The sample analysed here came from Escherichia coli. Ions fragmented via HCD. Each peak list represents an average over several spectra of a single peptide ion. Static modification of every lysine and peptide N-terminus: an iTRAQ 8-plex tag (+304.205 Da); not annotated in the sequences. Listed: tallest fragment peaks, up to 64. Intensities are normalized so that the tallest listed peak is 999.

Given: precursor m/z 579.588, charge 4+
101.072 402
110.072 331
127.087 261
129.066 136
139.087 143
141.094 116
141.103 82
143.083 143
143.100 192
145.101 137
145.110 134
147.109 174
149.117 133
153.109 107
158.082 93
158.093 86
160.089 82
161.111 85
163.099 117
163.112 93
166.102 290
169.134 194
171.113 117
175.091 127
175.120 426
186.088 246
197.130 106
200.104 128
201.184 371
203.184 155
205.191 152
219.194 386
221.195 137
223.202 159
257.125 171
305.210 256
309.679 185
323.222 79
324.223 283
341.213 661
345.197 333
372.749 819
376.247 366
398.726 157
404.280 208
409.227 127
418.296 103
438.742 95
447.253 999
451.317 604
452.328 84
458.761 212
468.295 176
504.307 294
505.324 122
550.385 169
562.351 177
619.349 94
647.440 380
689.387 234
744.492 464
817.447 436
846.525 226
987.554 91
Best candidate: AQNAQVAAGQLGGTPPVK (prob. 0.99)
Modified residues: only the fixed ones | Elemental formula: C87[13C]14H171N29[15N]2O30 | Calculated mass: 2314.3219 Da | Share of listed intensity explained: 35% | Cleavages seen: 9 of 17 | From protein: Multidrug efflux pump subunit AcrB (acrB, P31224) | Protein positions: 209-226 | Protein's organism: Escherichia coli
What each peak is:
  372.749 y4^2+
  451.317 y1
  744.492 y4
  817.447 b5
  101.072 immonium Q
  647.440 y3
  376.247 b1
  504.307 b2
  324.223 y3^2+
  305.210 tag ion
  689.387 b4
  257.125 int. AGQ
  550.385 y2
  200.104 int. AAG
  987.554 b7
  452.328 y1 isotope